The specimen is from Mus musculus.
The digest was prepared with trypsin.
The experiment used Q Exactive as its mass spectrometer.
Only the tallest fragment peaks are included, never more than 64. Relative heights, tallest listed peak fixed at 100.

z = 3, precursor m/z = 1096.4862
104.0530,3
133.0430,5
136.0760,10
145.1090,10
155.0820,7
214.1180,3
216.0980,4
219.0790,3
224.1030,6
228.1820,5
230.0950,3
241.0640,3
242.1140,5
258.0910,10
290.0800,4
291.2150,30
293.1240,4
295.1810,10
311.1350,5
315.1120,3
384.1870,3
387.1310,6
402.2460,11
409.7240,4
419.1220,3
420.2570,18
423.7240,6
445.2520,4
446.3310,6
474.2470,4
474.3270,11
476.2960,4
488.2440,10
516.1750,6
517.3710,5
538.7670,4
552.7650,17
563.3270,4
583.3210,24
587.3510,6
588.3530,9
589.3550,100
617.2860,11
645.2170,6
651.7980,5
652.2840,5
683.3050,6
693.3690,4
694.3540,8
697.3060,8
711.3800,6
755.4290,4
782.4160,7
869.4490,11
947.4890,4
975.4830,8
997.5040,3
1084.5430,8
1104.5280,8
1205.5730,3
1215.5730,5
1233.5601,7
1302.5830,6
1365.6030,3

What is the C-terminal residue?
K, lysine.

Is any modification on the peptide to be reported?
Affirmative: an iTRAQ 4-plex tag on the N-terminus, an iTRAQ 4-plex tag on K2, carbamidomethylation on C5, carbamidomethylation on C9 and an iTRAQ 4-plex tag on K25.

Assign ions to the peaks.
291.2150 (y1) | 420.2570 (y2) | 583.3210 (y3) | 711.3800 (y4) | 782.4160 (y5) | 869.4490 (y6) | 997.5040 (y7) | 1084.5430 (y8) | 1215.5730 (y9) | 474.3270 (b2) | 589.3550 (b3) | 295.1810 (b3^2) | 423.7240 (b5^2) | 975.4830 (b6) | 488.2440 (b6^2) | 1104.5280 (b7) | 552.7650 (b7^2) | 1233.5601 (b8) | 617.2860 (b8^2) | 697.3060 (b9^2) | 402.2460 (y2-H2O) | 693.3690 (y4-H2O) | 694.3540 (y4-NH3) | 446.3310 (a2) | 947.4890 (a6) | 1205.5730 (a8) | 155.0820 (internal PG) | 216.0980 (internal SQ) | 219.0790 (internal SM) | 224.1030 (internal PGS-H2O) | 230.0950 (internal PC[Carbamidomethyl]-CO) | 242.1140 (internal PGS) | 258.0910 (internal PC[Carbamidomethyl]) | 290.0800 (internal C[Carbamidomethyl]E) | 315.1120 (internal C[Carbamidomethyl]PG) | 387.1310 (internal PC[Carbamidomethyl]E) | 419.1220 (internal C[Carbamidomethyl]EE) | 516.1750 (internal PC[Carbamidomethyl]EE) | 645.2170 (internal PC[Carbamidomethyl]EEE) | 104.0530 (Imm-M) | 133.0430 (Imm-C(cam)) | 136.0760 (Imm-Y) | 145.1090 (cleaved tag)

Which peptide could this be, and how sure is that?
[iTRAQ4plex]-GK[iTRAQ4plex]DPC[Carbamidomethyl]EEEC[Carbamidomethyl]PGSSMGYMSQSAQYEK[iTRAQ4plex]
ID confidence: near certain, 99%